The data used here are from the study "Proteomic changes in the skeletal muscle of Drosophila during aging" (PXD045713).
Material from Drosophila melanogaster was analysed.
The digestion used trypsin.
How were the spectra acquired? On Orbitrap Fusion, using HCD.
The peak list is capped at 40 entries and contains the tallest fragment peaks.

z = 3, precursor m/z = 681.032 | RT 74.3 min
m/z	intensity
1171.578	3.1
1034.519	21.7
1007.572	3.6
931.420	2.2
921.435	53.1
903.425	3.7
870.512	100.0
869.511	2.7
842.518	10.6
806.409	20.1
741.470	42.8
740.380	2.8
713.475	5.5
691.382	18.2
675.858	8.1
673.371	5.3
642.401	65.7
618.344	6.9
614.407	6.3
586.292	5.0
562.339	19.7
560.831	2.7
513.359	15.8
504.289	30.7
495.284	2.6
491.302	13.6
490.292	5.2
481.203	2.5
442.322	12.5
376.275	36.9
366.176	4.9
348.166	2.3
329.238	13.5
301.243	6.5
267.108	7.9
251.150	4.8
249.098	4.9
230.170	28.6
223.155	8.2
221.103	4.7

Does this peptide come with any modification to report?
Yes. The peptide carries the following: a TMT 6/10/11-plex tag on the N-terminus and a TMT 6/10/11-plex tag on K14.

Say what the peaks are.
376.275 -> y1, 491.302 -> y2, 562.339 -> y3, 691.382 -> y4, 806.409 -> y5, 921.435 -> y6, 1034.519 -> y7, 1171.578 -> y8, 586.292 -> y8^2, 329.238 -> b1, 442.322 -> b2, 513.359 -> b3, 642.401 -> b4, 741.470 -> b5, 870.512 -> b6, 1007.572 -> b7, 504.289 -> b7^2, 560.831 -> b8^2, 618.344 -> b9^2, 675.858 -> b10^2, 740.380 -> b11^2, 673.371 -> y4-H2O, 903.425 -> y6-H2O, 495.284 -> b7-H2O^2, 301.243 -> a1, 614.407 -> a4, 713.475 -> a5, 842.518 -> a6, 223.155 -> internal HI-CO, 249.098 -> internal EH-H2O, 251.150 -> internal HI, 267.108 -> internal EH, 348.166 -> internal VEH-H2O, 366.176 -> internal VEH, 481.203 -> internal HIDD, 230.170 -> tag ion

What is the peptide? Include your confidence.
(+229.16)-VLAEVEHIDDEADK(+229.16)
How sure: 0.99

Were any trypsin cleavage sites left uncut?
None were missed.

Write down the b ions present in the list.
b1, b2, b3, b4, b5, b6, b7, b8, b9, b10 and b11.